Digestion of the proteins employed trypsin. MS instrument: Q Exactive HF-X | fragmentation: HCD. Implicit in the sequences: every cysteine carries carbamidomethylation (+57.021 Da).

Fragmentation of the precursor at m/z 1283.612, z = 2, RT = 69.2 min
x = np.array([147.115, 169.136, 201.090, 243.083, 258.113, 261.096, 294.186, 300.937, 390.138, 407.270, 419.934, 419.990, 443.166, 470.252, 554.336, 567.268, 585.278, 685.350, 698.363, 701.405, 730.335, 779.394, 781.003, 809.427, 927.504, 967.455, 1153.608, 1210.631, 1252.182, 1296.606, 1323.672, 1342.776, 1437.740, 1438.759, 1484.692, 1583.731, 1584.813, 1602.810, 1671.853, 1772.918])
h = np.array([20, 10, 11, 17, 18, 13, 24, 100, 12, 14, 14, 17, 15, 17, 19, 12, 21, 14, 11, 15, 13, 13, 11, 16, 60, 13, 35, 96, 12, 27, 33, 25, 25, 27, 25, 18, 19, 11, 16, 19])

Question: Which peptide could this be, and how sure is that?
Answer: EMEAEGFTSFNLGPEPEFFLFK
Confidence: 99%

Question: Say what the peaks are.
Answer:
y1 147.115
internal-EA 201.090
b2-18 243.083
internal-AEG 258.113
b2 261.096
y2 294.186
b3 390.138
y3 407.270
b4-18 443.166
y4 554.336
y5 701.405
y7 927.504
y9 1153.608
y10 1210.631
y11 1323.672
y12 1437.740
y13 1584.813
y14 1671.853
y15 1772.918